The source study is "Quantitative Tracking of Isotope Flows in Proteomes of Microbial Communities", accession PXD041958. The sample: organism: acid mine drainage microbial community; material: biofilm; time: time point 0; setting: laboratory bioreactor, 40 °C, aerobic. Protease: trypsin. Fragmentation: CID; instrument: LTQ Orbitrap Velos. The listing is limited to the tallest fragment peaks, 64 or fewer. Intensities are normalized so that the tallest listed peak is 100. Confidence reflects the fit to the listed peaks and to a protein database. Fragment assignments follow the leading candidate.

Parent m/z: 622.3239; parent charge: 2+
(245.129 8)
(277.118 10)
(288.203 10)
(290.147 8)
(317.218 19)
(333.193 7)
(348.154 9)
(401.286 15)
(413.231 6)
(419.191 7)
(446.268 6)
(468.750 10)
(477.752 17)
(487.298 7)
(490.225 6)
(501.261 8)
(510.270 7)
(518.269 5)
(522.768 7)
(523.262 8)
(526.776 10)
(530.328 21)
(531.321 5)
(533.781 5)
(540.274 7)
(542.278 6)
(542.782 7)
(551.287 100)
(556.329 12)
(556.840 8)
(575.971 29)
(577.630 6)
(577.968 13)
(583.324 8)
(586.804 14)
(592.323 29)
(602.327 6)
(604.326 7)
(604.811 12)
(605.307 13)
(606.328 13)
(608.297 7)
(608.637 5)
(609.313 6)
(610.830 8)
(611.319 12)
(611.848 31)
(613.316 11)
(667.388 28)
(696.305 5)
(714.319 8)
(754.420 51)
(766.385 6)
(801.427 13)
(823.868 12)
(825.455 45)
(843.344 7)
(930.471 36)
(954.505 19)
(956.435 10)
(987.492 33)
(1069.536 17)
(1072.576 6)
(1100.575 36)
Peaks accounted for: int. FE = 277.118 | y_2 = 288.203 | b_3 = 290.147 | int. AFE = 348.154 | y_3 = 401.286 | y_7(2+) = 413.231 | b_4 = 419.191 | y_8-18(2+) = 468.750 | y_8(2+) = 477.752 | b_5 = 490.225 | y_4 = 530.328 | y_9-18(2+) = 542.278 | y_9-18(2+) M+1 = 542.782 | y_9(2+) = 551.287 | y_10(2+) = 586.804 | precursor-18(2+) = 613.316 | y_5 = 667.388 | b_7-18 = 696.305 | b_7 = 714.319 | y_6 = 754.420 | y_7 = 825.455 | y_8 = 954.505 | b_9 = 956.435 | b_10 = 1069.536
Call: AAFEASHELIR 0.99
Mods: none; Monoisotopic mass: 1242.6357 Da